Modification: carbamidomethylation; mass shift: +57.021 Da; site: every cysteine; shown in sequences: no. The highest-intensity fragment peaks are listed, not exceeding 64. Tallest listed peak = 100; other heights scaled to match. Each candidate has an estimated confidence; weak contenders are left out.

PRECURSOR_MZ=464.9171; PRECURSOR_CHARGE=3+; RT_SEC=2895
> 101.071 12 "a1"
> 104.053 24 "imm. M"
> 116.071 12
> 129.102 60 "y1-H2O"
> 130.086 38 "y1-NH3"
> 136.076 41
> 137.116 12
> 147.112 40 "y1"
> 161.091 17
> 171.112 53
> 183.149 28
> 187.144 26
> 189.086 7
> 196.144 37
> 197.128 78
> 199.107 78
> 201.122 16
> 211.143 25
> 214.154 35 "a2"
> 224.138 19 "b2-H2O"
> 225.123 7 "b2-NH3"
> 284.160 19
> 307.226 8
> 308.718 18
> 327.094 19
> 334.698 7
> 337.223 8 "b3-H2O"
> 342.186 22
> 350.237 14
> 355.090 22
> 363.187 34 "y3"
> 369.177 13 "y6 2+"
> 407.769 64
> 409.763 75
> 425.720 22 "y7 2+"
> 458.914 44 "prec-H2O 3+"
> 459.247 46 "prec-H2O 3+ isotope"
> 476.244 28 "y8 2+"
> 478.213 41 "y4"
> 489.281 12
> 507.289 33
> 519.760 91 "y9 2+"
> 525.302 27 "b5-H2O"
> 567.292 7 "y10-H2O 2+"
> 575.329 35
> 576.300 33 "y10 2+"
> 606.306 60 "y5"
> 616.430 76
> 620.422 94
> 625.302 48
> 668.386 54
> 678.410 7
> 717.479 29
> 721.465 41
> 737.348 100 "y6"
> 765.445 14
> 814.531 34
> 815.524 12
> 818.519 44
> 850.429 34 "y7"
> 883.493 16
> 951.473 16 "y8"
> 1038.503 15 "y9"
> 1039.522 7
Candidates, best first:
- QLLSTIMKDSEK | high
Precursor mass error: -2.5 ppm; Taxon: Homo sapiens; Neutral mass: 1391.729 Da; Order not shown by the fragments: Q1-L2, S10-E11

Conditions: Sampled organism(s): Homo sapiens. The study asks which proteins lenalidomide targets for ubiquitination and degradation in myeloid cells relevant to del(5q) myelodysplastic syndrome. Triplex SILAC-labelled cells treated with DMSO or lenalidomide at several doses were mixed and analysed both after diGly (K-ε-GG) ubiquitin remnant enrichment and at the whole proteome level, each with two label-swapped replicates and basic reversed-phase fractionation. The sample: extract: whole proteome; method: triplex SILAC (light/medium/heavy), basic reversed-phase fractionation, Q Exactive; silac mix: light lenalidomide 1 uM, medium lenalidomide 10 uM, heavy DMSO; fraction: 09. Proteolysis was carried out with trypsin. The method of fragmentation was HCD.